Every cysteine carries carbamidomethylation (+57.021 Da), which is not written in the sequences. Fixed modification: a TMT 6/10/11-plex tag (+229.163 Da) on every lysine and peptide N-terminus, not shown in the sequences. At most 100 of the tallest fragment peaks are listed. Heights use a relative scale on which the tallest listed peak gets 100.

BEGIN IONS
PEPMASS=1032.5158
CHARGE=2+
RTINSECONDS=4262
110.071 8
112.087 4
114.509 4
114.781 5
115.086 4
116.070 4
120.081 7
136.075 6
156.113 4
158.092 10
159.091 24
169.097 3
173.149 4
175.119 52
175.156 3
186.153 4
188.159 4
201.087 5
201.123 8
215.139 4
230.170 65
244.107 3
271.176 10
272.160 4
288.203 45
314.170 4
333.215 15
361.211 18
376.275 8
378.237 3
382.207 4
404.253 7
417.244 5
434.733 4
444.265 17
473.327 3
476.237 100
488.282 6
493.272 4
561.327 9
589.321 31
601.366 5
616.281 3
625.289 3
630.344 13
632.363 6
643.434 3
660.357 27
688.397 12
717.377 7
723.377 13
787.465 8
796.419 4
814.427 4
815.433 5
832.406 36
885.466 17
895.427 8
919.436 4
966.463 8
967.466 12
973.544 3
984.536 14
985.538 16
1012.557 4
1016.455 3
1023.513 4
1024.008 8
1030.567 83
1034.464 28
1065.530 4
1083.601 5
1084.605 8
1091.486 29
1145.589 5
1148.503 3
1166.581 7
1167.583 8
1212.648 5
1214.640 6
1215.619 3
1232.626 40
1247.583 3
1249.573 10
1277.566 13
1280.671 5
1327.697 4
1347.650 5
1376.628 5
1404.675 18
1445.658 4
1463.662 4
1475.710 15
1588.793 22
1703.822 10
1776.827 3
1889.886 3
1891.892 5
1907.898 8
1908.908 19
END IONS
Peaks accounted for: y1 +R = 175.119 | y2 +L = 288.203 | y3 +E = 417.244 | y4 +A = 488.282 | y5 +L = 601.366 | y6 +S = 688.397 | y7 +V = 787.465 | y8 +W = 973.544 | y9 +G = 1030.567 | y10 +D = 1145.589 | y11 +S = 1232.626 | y12 +D = 1347.650 | y13 +G = 1404.675 | y14 +A = 1475.710 | y15 +L = 1588.793 | y16 +D = 1703.822 | b1 +M = 361.211 | b2 +D = 476.237 | b3 +L = 589.321 | b4 +A = 660.357 | b5 +G = 717.377 | b6 +D = 832.406 | b7 +S = 919.436 | b8 +D = 1034.464 | b9 +G = 1091.486 | b10 +W = 1277.566 | b11 +V = 1376.628 | b12 +S = 1463.662 | b15 +LAE = 1776.827 | y1-NH3 = 158.092 | y2-NH3 = 271.176 | y9-H2O = 1012.557 | b8-H2O = 1016.455 | b12-H2O = 1445.658 | a1 = 333.215 | a3 = 561.327 | a4 = 632.363 | a10 = 1249.573 | precursor-H2O++ = 1023.513 | precursor-NH3++ = 1024.008 | internal AE = 201.087 | internal SL = 201.123 | internal GW = 244.107 | internal SLA = 272.160 | internal LAE = 314.170 | imm(R-NH3) = 112.087 | imm(W) = 159.091 | whole tag = 230.170
Best candidate: MDLAGDSDGWVSLAELR (99%)
Elemental formula: C86[13C]4H143N22[15N]O30S; Calculated mass: 2063.0196 Da; Precursor error: -1.3 ppm; Protein: Reticulocalbin-3 (Rcn3, Q8BH97); Residues: 87-103; Species: Mus musculus; Stretches of unproven order: none

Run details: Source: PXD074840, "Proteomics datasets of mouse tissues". Species of origin: Mus musculus. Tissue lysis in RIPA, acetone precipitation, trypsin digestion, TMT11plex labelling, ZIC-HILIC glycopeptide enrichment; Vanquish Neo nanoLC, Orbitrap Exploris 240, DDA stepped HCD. The digest was prepared with trypsin. Mass spectrometer Orbitrap Exploris 240, fragmentation HCD.